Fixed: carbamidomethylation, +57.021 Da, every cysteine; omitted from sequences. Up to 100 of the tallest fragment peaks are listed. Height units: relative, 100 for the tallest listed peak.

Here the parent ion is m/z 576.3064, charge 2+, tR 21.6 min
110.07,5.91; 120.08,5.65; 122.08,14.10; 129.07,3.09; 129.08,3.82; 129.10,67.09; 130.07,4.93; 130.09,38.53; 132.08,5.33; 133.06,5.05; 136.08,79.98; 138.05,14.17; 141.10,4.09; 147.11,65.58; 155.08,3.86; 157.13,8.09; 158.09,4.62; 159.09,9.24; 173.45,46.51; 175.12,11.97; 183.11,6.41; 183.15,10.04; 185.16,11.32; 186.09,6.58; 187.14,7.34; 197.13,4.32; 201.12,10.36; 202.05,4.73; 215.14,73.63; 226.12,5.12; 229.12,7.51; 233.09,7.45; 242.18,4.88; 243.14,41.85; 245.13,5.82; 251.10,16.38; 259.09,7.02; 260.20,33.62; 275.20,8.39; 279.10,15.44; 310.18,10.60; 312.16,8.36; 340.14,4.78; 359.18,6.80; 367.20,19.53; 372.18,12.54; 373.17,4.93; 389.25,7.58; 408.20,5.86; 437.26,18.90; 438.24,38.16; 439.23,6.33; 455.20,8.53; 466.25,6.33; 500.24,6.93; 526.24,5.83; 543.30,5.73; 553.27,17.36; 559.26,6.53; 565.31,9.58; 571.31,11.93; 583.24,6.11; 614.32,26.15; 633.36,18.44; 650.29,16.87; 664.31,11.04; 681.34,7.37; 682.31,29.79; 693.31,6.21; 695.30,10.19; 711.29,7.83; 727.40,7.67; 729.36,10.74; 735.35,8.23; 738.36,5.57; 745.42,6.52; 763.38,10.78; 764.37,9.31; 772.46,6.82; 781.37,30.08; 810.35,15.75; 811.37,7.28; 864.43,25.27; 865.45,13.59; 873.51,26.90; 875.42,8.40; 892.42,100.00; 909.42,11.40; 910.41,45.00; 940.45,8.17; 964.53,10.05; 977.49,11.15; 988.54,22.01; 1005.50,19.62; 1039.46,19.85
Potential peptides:
- YDTNRIEIK - near certain, 99%
Formula: C50H82N14O17
Calculated mass: 1150.5982 Da
Bond coverage: 7 of 8
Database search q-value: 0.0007
Protein: Phosphate acyltransferase (plsX, Q8RGX8)
Residues: 51-59
Order taken from the database: N4-R5
Explained peaks: 147.11 = y1 +K; 260.20 = y2 +I; 389.25 = y3 +E; 772.46 = y6 +NRI; 873.51 = y7 +T; 437.26 = y7²⁺; 988.54 = y8 +D; 279.10 = b2 +YD; 650.29 = b5 +TNR; 763.38 = b6 +I; 892.42 = b7 +E; 1005.50 = b8 +I; 129.10 = y1-H2O; 130.09 = y1-NH3; 251.10 = a2; 864.43 = a7; 136.08 = Y immonium
Further peaks fit a co-eluting peptide: LEEVEDAGYK (2+, m/z 576.77): 243.14 = b2; 310.18 = y2; 367.20 = y3; 438.24 = y4; 553.27 = y5; 682.31 = y6; 781.37 = y7; 910.41 = y8; 1039.46 = y9

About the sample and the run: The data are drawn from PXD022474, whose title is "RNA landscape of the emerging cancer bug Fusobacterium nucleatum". The material is from Fusobacterium nucleatum subsp. nucleatum ATCC 23726. Conditions of this sample: strain: ATCC 23726. Digestion protease: trypsin. The instrument in this experiment was Orbitrap Fusion; ions were fragmented by HCD.